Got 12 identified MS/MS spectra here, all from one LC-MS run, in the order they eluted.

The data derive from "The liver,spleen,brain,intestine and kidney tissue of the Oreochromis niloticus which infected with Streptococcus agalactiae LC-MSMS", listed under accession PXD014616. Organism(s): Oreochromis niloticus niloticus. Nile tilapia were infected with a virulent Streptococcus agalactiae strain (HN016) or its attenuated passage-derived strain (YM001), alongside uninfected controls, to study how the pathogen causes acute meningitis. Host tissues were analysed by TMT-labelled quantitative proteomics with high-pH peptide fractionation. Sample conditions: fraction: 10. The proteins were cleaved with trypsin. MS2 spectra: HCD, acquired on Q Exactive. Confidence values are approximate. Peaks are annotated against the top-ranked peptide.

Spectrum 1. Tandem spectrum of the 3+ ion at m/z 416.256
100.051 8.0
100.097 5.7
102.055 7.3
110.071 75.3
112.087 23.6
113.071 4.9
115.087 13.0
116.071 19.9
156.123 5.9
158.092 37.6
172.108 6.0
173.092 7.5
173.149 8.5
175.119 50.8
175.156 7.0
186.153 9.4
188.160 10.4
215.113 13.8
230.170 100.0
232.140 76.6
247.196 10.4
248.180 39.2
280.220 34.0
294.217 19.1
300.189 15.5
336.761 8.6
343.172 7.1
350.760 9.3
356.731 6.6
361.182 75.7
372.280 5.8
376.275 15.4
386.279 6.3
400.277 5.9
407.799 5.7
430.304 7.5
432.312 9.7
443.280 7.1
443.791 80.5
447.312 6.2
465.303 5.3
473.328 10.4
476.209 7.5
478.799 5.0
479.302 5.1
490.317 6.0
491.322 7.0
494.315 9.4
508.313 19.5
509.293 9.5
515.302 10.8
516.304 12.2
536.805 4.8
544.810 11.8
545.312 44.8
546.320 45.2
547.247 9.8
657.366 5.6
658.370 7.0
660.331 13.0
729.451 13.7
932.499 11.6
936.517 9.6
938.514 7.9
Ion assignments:
230.170,whole tag
443.791,b4 2+
232.140,y2
361.182,y3
175.119,y1
158.092,y1-NH3
112.087,immonium R-NH3
508.313,b5 2+
294.217,b1 2+
215.113,y2-NH3
660.331,y6
547.247,y5
350.760,b2 2+
476.209,y4
102.055,immonium E
343.172,y3-H2O
386.279,b3 2+
Rank 1: (+229.16)-K(+229.16)LADEGR (99%)
Mods: a TMT 6/10/11-plex tag on the N-terminus and a TMT 6/10/11-plex tag on K1; Bond coverage: 6 of 6; Source protein: Receptor-type tyrosine-protein phosphatase C (ptprc, I3JV28)

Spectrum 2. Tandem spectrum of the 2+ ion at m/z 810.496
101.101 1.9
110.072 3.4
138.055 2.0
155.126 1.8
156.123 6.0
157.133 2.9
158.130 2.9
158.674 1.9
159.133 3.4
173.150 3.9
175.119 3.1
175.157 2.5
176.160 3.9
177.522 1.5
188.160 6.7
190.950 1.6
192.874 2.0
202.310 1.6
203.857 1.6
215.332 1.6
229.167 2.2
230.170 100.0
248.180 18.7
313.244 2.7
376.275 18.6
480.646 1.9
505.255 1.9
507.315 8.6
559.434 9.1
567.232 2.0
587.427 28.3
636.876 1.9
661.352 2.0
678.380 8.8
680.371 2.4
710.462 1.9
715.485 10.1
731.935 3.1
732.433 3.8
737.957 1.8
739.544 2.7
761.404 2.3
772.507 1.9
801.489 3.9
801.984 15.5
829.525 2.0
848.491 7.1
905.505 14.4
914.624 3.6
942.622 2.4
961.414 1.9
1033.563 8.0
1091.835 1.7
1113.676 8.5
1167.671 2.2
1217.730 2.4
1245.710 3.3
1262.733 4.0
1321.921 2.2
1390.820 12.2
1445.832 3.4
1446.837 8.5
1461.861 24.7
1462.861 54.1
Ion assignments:
230.170,whole tag
587.427,b1
376.275,y1
801.984,p-NH3 2+
905.505,y7
715.485,b2
559.434,a1
678.380,y4
507.315,y2
1113.676,b7
1033.563,y8
848.491,y6
801.489,p-H2O 2+
661.352,y4-NH3
829.525,b4
772.507,b3
Rank 1: (+229.16)-K(+229.16)QGGLGNMK(+229.16) (99%)
Mods: a TMT 6/10/11-plex tag on the N-terminus, a TMT 6/10/11-plex tag on K1 and a TMT 6/10/11-plex tag on K9; Bond coverage: 7 of 8; Source protein: Peroxiredoxin-1 (prdx2, I3KRS2)

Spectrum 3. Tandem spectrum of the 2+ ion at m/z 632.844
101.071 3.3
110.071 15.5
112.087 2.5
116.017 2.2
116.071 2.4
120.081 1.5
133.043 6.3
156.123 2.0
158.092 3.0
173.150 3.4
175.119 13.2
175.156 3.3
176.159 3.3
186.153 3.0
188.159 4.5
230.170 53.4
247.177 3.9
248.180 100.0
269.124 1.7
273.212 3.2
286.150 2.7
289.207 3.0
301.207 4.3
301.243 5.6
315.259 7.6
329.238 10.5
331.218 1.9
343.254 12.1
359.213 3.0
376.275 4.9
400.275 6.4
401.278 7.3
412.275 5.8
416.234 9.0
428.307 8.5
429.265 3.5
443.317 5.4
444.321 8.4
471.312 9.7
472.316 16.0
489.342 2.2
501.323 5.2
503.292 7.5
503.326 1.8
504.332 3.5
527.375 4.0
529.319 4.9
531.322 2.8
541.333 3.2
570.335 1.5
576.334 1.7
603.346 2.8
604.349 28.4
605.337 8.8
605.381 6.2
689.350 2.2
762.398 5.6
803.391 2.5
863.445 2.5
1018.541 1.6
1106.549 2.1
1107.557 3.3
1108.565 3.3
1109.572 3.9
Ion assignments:
230.170,whole tag
175.119,y1
503.292,y4
762.398,b5
301.207,b1
429.265,b2
101.071,immonium Q
273.212,a1
158.092,y1-NH3
286.150,y2-NH3
112.087,immonium R-NH3
863.445,b6
689.350,y6
576.334,b3
120.081,immonium F
Rank 1: (+229.16)-AQFADTVQR (90%)
Mods: a TMT 6/10/11-plex tag on the N-terminus; Bond coverage: 6 of 8; Source protein: E3 UFM1-protein ligase 1 (UFL1, I3JZG6)

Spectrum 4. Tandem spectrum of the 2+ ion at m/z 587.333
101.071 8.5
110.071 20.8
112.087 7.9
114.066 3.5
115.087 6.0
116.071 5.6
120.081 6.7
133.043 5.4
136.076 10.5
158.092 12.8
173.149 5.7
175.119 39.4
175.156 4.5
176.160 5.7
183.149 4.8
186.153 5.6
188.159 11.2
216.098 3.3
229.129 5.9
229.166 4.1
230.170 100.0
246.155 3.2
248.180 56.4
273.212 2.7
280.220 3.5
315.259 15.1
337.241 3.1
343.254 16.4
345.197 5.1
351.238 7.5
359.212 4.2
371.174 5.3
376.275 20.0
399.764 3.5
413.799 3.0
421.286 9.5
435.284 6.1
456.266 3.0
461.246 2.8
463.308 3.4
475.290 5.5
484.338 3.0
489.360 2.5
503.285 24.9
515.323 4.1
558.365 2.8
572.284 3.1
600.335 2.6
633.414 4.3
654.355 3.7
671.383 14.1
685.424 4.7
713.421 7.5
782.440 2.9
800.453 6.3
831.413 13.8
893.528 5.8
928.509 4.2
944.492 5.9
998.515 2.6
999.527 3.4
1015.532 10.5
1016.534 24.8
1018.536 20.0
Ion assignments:
230.170,whole tag
175.119,y1
503.285,b2
343.254,b1
315.259,a1
671.383,y6
831.413,y7
158.092,y1-NH3
101.071,immonium Q
112.087,immonium R-NH3
713.421,b4
800.453,b5
229.129,y2-NH3
475.290,a2
133.043,immonium C(cam)
371.174,C(+57.02)PL internal
685.424,a4
928.509,b6
654.355,y6-NH3
246.155,y2
782.440,b5-H2O
461.246,y4
600.335,b3
Rank 1: (+229.16)-LC(+57.02)PLSQAR (99%)
Mods: a TMT 6/10/11-plex tag on the N-terminus and carbamidomethylation on C2; Bond coverage: 7 of 7; Source protein: Pituitary tumor-transforming gene 1 protein-interacting protein (LOC100706383, I3JMG1)

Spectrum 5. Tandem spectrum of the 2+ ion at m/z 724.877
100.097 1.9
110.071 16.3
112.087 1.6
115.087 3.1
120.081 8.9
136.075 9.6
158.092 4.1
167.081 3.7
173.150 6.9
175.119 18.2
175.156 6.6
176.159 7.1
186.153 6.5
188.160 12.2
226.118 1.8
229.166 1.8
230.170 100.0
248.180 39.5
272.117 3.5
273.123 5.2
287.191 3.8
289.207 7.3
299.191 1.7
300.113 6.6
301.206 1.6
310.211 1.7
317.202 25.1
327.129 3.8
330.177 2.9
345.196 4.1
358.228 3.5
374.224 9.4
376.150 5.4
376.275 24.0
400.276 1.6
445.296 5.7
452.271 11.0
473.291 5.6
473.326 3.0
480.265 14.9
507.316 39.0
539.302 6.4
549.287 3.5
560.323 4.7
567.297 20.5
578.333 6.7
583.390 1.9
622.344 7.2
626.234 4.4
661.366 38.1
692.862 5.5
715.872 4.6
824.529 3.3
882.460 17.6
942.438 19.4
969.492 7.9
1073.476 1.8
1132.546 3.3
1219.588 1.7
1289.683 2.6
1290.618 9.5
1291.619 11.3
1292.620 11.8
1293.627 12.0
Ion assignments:
230.170,whole tag
507.316,y2
317.202,b1
376.275,y1
567.297,b3
942.438,b6
882.460,y5
480.265,b2
452.271,a2
136.075,immonium Y
969.492,y6
289.207,a1
622.344,y3
539.302,a3
376.150,PYD internal
715.872,p-H2O 2+
549.287,b3-H2O
1132.546,y7
1073.476,b7
Rank 1: (+229.16)-SYSPYDMK(+229.16) (99%)
Mods: a TMT 6/10/11-plex tag on the N-terminus and a TMT 6/10/11-plex tag on K8; Bond coverage: 6 of 7; Source protein: Annexin (ANXA2, A0A669F038)

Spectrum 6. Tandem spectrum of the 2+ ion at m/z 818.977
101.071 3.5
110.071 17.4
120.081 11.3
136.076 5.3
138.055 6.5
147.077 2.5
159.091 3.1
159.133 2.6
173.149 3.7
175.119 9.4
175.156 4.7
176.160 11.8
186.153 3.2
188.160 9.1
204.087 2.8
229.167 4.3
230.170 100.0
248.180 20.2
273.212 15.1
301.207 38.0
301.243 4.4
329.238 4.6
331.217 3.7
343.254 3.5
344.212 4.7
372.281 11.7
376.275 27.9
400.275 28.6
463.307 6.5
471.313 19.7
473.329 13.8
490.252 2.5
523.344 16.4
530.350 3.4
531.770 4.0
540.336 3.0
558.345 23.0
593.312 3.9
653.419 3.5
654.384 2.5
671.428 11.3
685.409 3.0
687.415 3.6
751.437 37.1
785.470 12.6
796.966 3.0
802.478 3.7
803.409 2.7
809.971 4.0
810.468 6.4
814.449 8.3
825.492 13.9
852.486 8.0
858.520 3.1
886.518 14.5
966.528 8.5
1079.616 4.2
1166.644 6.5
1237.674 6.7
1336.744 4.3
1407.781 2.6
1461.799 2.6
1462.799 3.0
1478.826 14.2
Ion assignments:
230.170,whole tag
301.207,b1
751.437,y4
400.275,b2
376.275,y1
558.345,b4
471.313,b3
523.344,y2
273.212,a1
886.518,b7
785.470,b6
372.281,a2
671.428,b5
120.081,immonium F
966.528,y6
852.486,y5
1237.674,y9
1166.644,y8
810.468,p-NH3 2+
1336.744,y10
1079.616,y7
809.971,p-H2O 2+
653.419,b5-H2O
530.350,a4
858.520,a7
540.336,b4-H2O
654.384,y3
Rank 1: (+229.16)-AVASLNTPMFK(+229.16) (99%)
Mods: a TMT 6/10/11-plex tag on the N-terminus and a TMT 6/10/11-plex tag on K11; Bond coverage: 10 of 10; Source protein: Epoxide hydrolase 2, cytoplasmic (ephx2, A0A669D9J7)

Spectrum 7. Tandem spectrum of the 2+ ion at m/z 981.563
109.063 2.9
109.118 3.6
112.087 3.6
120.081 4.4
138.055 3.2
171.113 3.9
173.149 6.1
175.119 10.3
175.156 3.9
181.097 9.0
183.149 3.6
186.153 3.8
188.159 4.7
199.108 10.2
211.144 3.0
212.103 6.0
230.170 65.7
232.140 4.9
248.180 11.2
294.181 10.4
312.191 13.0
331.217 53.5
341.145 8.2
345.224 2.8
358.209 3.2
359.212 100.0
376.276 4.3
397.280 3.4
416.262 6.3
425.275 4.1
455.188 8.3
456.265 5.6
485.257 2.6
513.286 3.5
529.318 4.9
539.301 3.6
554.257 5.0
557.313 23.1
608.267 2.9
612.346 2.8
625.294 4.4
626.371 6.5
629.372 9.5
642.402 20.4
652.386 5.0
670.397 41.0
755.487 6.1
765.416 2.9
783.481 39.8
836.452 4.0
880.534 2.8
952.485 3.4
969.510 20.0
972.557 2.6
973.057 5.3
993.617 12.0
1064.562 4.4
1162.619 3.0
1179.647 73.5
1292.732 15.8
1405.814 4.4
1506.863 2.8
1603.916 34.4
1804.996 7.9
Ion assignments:
359.212,b1
1179.647,y11
230.170,whole tag
331.217,a1
670.397,b4
783.481,b5
1603.916,y15
557.313,b3
642.402,a4
969.510,y9
1292.732,y12
312.191,PTI internal
993.617,b7
294.181,PTI-H2O internal
175.119,y1
199.108,PT internal
629.372,y6
181.097,PT-H2O internal
455.188,PNEN internal
341.145,PNE internal
416.262,y4
755.487,a5
212.103,PN internal
456.265,b2
973.057,p-NH3 2+
652.386,b4-H2O
554.257,PNENV internal
232.140,y2
529.318,a3
625.294,PNENVA internal
1405.814,y13
425.275,PTII internal
171.113,VA internal
539.301,b3-H2O
183.149,IP-CO internal
112.087,immonium R-NH3
952.485,y9-NH3
211.144,IP internal
1162.619,y11-NH3
880.534,b6
612.346,y6-NH3
345.224,y3
1506.863,y14
485.257,y9 2+
972.557,p-H2O 2+
Rank 1: (+229.16)-EPTIIPIPNENVAIGR (99%)
Mods: a TMT 6/10/11-plex tag on the N-terminus; Bond coverage: 12 of 15; Source protein: Metalloendopeptidase (LOC100699707, A0A669CGE3)

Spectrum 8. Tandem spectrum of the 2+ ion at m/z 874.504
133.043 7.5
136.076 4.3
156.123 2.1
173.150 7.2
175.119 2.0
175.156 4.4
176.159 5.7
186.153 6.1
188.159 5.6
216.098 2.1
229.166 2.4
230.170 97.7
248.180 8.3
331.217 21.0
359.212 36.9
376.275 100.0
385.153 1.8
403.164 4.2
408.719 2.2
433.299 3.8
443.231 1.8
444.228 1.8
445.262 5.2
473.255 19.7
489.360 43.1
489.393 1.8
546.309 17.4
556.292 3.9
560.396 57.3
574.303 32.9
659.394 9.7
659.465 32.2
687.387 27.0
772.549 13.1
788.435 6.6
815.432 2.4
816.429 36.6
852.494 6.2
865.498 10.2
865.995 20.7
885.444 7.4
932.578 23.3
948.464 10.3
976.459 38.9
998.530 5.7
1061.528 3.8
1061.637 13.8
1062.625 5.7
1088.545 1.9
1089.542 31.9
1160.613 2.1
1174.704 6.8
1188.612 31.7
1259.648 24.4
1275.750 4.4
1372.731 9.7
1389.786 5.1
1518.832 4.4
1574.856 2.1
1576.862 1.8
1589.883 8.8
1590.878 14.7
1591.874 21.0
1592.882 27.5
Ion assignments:
376.275,y1
230.170,whole tag
560.396,y3
489.360,y2
976.459,b6
359.212,b1
816.429,b5
574.303,b3
659.465,y4
1089.542,b7
1188.612,b8
687.387,b4
1259.648,b9
932.578,y6
331.217,a1
865.995,p-NH3 2+
473.255,b2
546.309,a3
772.549,y5
948.464,a6
865.498,p-H2O 2+
659.394,a4
1372.731,b10
133.043,immonium C(cam)
1174.704,y8
788.435,a5
445.262,a2
1389.786,y10
1275.750,y9
403.164,LEC(+57.02) internal
556.292,b3-H2O
216.098,NT internal
1160.613,a8
444.228,C(+57.02)IVA internal
385.153,LEC(+57.02)-H2O internal
Rank 1: (+229.16)-ENTLEC(+57.02)IVAIK(+229.16) (99%)
Mods: a TMT 6/10/11-plex tag on the N-terminus, carbamidomethylation on C6 and a TMT 6/10/11-plex tag on K11; Bond coverage: 10 of 10

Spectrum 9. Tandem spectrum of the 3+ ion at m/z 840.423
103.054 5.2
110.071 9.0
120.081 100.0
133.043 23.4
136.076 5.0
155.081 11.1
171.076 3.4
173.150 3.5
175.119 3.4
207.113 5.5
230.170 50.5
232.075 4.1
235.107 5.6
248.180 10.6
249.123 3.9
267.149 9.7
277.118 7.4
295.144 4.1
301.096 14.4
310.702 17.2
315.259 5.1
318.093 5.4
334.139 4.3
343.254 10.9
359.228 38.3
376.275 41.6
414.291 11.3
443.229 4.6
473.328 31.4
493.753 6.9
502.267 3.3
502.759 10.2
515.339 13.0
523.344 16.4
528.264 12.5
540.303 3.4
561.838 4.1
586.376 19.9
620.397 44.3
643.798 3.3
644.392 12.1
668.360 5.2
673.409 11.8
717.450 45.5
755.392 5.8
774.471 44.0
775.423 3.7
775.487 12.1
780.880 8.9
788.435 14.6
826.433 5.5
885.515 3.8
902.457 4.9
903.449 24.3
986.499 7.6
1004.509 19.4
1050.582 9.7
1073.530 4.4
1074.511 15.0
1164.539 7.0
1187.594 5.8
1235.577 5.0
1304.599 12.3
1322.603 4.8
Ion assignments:
120.081,immonium F
230.170,whole tag
717.450,y4
620.397,y3
774.471,y5
376.275,y1
359.228,y4 2+
133.043,immonium C(cam)
586.376,b4
1004.509,b8
310.702,y3 2+
523.344,y2
788.435,b6
515.339,b3
1304.599,b11-H2O
673.409,b5
414.291,b2
155.081,GP internal
343.254,b1
1050.582,y7
267.149,FF-CO internal
986.499,b8-H2O
277.118,FE internal
1164.539,b9
235.107,SF internal
207.113,SF-CO internal
318.093,SDD internal
315.259,a1
1235.577,b10
1322.603,b11
334.139,FEG internal
295.144,FF internal
232.075,C(+57.02)A internal
249.123,FE-CO internal
Rank 1: (+229.16)-LATASDDTC(+57.02)ASFFEGPPFK(+229.16) (99%)
Mods: a TMT 6/10/11-plex tag on the N-terminus, carbamidomethylation on C9 and a TMT 6/10/11-plex tag on K19; Bond coverage: 16 of 18; Source protein: WD repeat domain 1 (WDR1, I3KX23)

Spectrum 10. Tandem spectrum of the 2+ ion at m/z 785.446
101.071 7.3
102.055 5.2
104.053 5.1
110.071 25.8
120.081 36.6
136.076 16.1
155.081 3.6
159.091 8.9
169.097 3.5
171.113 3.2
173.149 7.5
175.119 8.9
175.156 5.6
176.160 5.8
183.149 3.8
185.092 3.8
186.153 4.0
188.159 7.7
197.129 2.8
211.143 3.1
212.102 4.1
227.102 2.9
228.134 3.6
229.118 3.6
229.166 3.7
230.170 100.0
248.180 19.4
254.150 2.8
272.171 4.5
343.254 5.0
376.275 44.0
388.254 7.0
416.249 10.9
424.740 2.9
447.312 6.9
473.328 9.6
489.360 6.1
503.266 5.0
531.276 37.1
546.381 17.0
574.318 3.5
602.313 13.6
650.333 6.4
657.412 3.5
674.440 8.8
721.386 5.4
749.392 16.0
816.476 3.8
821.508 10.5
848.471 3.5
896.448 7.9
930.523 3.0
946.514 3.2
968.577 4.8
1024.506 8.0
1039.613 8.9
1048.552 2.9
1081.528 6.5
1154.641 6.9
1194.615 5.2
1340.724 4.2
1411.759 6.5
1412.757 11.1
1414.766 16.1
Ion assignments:
230.170,whole tag
376.275,y1
531.276,b2
120.081,immonium F
546.381,y3
602.313,b3
416.249,b1
821.508,y5
1039.613,y7
159.091,immonium W
674.440,y4
1024.506,b6
896.448,b5
101.071,immonium Q
388.254,a1
1154.641,y8
1081.528,b7
489.360,y2
1194.615,b8
968.577,y6
574.318,a3
657.412,y4-NH3
171.113,GL internal
Rank 1: (+229.16)-WDAFFQGLK(+229.16) (99%)
Mods: a TMT 6/10/11-plex tag on the N-terminus and a TMT 6/10/11-plex tag on K9; Bond coverage: 8 of 8; Source protein: Protein LEG1 homolog (lg15h6orf58, A0A669CI57)

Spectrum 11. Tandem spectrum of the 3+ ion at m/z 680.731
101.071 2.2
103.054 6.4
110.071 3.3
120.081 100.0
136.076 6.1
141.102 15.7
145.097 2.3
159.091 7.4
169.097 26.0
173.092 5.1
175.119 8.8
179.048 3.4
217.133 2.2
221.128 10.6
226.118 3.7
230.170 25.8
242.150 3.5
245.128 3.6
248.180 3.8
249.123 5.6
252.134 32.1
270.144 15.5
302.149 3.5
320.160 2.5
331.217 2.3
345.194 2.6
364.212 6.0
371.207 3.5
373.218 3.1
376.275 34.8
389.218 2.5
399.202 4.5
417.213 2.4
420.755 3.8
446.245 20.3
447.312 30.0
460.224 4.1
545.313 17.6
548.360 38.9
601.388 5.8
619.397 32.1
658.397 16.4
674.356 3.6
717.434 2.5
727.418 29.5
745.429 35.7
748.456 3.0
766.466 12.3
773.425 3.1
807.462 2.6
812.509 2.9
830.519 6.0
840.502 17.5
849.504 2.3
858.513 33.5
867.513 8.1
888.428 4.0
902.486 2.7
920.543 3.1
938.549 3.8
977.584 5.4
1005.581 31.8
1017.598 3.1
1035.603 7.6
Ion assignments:
120.081,immonium F
548.360,y3
745.429,b5
376.275,y1
858.513,b6
252.134,PAT-H2O internal
619.397,y4
1005.581,b7
447.312,y2
727.418,b5-H2O
169.097,PA internal
230.170,whole tag
446.245,b2
545.313,b3
840.502,b6-H2O
658.397,b4
141.102,PA-CO internal
270.144,PAT internal
766.466,y5
221.128,TF-CO internal
867.513,y6
1035.603,y8
830.519,a6
601.388,y4-H2O
249.123,TF internal
977.584,a7
173.092,AT internal
938.549,y7
245.128,FP internal
302.149,ATF-H2O internal
920.543,y7-H2O
1017.598,y8-H2O
748.456,y5-H2O
717.434,a5
320.160,ATF internal
417.213,FPAT internal
849.504,y6-H2O
145.097,AT-CO internal
331.217,b1
217.133,FP-CO internal
Rank 1: (+229.16)-TDVLSLFPATFATAK(+229.16) (99%)
Mods: a TMT 6/10/11-plex tag on the N-terminus and a TMT 6/10/11-plex tag on K15; Bond coverage: 14 of 14; Source protein: ferroxidase (HEPH, A0A669DZG7)

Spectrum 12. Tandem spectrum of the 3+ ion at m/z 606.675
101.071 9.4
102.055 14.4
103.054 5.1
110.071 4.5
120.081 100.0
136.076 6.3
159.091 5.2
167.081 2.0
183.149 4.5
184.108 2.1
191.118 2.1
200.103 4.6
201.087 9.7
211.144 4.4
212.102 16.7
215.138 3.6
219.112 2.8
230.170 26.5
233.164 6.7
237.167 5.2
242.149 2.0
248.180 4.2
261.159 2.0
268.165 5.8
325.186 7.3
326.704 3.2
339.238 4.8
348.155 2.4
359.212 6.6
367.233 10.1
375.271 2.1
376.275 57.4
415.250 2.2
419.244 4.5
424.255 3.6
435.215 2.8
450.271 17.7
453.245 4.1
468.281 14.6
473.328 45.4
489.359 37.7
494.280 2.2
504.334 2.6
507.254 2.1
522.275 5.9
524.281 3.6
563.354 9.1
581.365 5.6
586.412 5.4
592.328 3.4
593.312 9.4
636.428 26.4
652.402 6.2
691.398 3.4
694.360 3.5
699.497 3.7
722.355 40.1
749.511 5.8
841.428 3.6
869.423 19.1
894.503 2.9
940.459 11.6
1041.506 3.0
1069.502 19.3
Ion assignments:
120.081,immonium F
376.275,y1
722.355,b4
489.359,y2
230.170,whole tag
636.428,y3
1069.502,b7
869.423,b5
102.055,immonium E
940.459,b6
201.087,AE internal
593.312,b3
233.164,LF-CO internal
359.212,b1
136.076,immonium Y
522.275,b2
749.511,y4
841.428,a5
694.360,a4
1041.506,a7
219.112,FA internal
348.155,AEF internal
494.280,a2
191.118,FA-CO internal
261.159,LF internal
Rank 1: (+229.16)-EYAEFAELFLK(+229.16) (99%)
Mods: a TMT 6/10/11-plex tag on the N-terminus and a TMT 6/10/11-plex tag on K11; Bond coverage: 10 of 10; Source protein: Importin 7 (IPO7, A0A669DMS1)